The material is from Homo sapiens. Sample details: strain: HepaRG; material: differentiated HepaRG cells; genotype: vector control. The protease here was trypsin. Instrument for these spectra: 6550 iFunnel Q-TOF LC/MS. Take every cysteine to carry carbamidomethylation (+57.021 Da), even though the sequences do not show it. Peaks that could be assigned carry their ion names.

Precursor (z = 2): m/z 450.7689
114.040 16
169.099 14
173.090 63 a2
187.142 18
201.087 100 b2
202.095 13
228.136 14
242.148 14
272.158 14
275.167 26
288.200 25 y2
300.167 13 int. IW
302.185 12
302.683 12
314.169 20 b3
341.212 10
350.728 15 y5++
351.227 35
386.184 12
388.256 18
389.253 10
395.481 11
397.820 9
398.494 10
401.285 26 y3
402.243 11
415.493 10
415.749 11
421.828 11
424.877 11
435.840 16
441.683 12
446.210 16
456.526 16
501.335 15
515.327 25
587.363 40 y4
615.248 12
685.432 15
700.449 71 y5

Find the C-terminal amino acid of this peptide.
Residue: arginine (R).

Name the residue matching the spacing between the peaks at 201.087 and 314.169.
The residue matching the gap of 113.082 is leucine or isoleucine (L/I), residue mass 113.084.

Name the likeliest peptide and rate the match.
AEIWLIR (95%)
Another precursor seems to contribute: TLGILGLGR, 2+, precursor 450.29. Ions: b3 272.158, y4 402.243, y5 515.327, y7 685.432